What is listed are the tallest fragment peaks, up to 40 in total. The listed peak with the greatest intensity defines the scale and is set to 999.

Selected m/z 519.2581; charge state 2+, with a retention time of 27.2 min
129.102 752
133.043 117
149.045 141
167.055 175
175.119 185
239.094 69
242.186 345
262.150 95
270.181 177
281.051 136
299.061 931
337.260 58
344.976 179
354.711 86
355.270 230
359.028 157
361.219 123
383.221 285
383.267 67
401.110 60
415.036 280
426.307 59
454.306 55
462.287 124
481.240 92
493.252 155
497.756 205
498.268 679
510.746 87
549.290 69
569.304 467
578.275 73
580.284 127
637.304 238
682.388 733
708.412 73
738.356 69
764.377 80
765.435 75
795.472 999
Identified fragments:
| m/z | ion |
|---|---|
| 175.119 | y1 |
| 262.150 | y2 |
| 354.711 | y6 2+ |
| 361.219 | y3 |
| 383.221 | y7 2+ |
| 510.746 | p-NH3 2+ |
| 708.412 | y6 |
| 765.435 | y7 |
Plausible peptides:
  [Carbamyl]-GGDGPLHVSR, likely, 65%
Measured neutral mass: 1036.502 Da

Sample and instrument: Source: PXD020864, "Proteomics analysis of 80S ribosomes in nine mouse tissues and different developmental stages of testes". Origin (species): Mus musculus. Experimental condition: material: kidney; time: adult; extract: 80S ribosome (monosome) proteins. Digested with trypsin. Recorded with HCD fragmentation (instrument: Orbitrap Fusion Lumos).